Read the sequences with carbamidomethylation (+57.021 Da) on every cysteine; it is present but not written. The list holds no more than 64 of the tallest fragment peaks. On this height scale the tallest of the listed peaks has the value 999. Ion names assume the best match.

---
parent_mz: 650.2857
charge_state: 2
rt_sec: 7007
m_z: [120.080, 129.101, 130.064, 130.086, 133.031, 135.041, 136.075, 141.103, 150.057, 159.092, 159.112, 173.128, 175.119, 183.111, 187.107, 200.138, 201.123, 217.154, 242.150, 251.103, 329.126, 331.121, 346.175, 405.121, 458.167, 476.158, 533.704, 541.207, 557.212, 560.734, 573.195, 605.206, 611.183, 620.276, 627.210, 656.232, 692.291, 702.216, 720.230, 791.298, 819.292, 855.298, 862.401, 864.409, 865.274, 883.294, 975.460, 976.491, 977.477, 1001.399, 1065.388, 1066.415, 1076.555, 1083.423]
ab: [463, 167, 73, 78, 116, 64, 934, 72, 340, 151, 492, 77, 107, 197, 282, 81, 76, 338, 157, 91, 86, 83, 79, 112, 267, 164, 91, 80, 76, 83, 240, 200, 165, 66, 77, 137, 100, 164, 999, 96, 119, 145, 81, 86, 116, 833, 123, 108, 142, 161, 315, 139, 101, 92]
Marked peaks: 217.154 is y2 +VV | 405.121 is b3 +M[Oxidation]PC | 476.158 is b4 +A | 605.206 is b5 +E | 720.230 is b6 +D | 883.294 is b7 +Y | 1083.423 is b9 +LS | 541.207 is b5-CH4SO | 656.232 is b6-CH4SO | 702.216 is b6-H2O | 819.292 is b7-CH4SO | 865.274 is b7-H2O | 1065.388 is b9-H2O | 855.298 is a7 | 159.112 is int SV-CO | 173.128 is int LS-CO | 183.111 is int LS-H2O | 187.107 is int SV | 201.123 is int LS | 329.126 is int PCA | 458.167 is int PCAE | 573.195 is int PCAED | 136.075 is imm. Y
Peptide: M[Oxidation]PCAEDYLSVV
ID confidence: 0.95
Other candidates: none in contention
Molecular formula: C55H86N12O20S2
Precursor mass error: +3.5 ppm
Cleavages seen: 6 of 10
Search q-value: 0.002
Source protein: Albumin (ALB, P02768)
Species: Homo sapiens
Neutral mass: 1298.557 Da
Termini: one end was not made by the enzyme
Stretches of unproven order: M1-C3, L8-S9

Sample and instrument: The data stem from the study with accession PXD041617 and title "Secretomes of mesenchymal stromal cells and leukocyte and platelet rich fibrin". Sampled organism(s): Homo sapiens. The study compares the secreted proteome of human bone marrow mesenchymal stromal cells with that of leukocyte- and platelet-rich fibrin, an established growth-factor therapy, in the context of wound healing and regeneration. Conditioned media from three donors per group were analysed by label-free quantitative proteomics, with an additional pooled sample per group. Sample conditions: material: L-PRF conditioned medium; extract: conditioned medium, 3 kDa ultrafiltration. Peptides were produced with trypsin as the protease. Data were collected with HCD fragmentation on LTQ Orbitrap Elite.